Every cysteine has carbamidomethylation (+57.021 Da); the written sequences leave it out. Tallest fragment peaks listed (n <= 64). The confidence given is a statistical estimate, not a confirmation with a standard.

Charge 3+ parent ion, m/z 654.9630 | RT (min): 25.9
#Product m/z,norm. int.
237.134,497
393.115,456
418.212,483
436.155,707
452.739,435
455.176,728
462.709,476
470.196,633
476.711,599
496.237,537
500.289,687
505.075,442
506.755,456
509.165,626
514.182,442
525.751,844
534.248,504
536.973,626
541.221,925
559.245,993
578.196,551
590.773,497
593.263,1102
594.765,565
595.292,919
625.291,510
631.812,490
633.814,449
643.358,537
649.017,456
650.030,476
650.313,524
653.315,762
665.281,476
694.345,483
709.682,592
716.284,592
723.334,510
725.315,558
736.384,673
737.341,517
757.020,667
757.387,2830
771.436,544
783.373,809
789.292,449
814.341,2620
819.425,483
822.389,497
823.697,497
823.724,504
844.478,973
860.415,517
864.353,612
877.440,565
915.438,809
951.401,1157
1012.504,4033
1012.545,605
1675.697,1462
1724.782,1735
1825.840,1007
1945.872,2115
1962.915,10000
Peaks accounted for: 500.289 y4 | 506.755 y9²⁺ | 541.221 b5 | 559.245 b10-H2O²⁺ | 594.765 b11-H2O²⁺ | 757.387 y6 | 814.341 b7 | 915.438 y8 | 951.401 b8 | 1012.504 y9 | 1675.697 b15 | 1724.782 y15 | 1825.840 y16
Plausible peptides:
- HTCAALCHPSAPCPDLR (confidence 99%)
Calculated monoisotopic mass: 1961.8659 Da | Error: +0.7 ppm | Matched intensity: 32% | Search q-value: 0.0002 | Measured neutral mass: 1961.867 Da | Order not fixed by the main ion series: C3-A5, L6-C7, S10-A11, P12-C13, P14-D15, L16-R17

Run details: The sample originates from Arabidopsis thaliana. For digestion, trypsin was used. Data were collected with CID fragmentation on timsTOF Pro.